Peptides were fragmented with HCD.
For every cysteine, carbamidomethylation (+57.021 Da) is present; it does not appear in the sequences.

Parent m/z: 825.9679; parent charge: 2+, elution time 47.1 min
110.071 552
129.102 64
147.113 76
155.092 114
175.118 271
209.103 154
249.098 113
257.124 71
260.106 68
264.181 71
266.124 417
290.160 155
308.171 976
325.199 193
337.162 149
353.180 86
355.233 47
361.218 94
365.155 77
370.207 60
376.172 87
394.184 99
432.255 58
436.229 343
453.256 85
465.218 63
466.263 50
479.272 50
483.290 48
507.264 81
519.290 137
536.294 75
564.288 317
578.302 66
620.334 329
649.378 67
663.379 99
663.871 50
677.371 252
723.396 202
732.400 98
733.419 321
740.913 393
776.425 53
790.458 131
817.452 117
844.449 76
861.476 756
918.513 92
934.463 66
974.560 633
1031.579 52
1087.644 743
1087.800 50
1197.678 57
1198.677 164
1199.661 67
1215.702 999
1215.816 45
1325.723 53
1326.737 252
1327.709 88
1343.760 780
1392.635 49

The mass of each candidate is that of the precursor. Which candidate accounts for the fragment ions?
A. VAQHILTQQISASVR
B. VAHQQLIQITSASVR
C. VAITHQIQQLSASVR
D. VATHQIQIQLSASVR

B, namely VAHQQLIQITSASVR. For the b and y ions, the match counts are 8 for A, 19 for B, 6 for C and 6 for D.

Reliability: 99%
Fragment matches:
y_11 1215.70
b_3 308.17
y_12 1343.76
y_8 861.48
y_10 1087.64
y_9 974.56
imm H 110.07
int. HQ 266.12
y_13++ 740.91
b_4 436.23
y_6 620.33
y_7 733.42
b_5 564.29
y_1 175.12
y_12-NH3 1326.74
b_6 677.37
y_11-NH3 1198.68
b_3-H2O 290.16
int. AH 209.10
int. AHQ 337.16
y_5 519.29
b_7 790.46
precursor-NH3++ 817.45
int. HQQ 394.18
y_12-H2O++ 663.38
y_13-NH3++ 732.40
y_3 361.22
b_8 918.51
int. HQQL 507.26
y_8-NH3 844.45
a_5 536.29
int. QQ 257.12
a_6 649.38
int. AHQQ 465.22
int. QQL 370.21
y_4 432.26
y_14++ 776.43
y_9-NH3++ 479.27
y_12-NH3++ 663.87
int. QQLI 483.29
int. QLI 355.23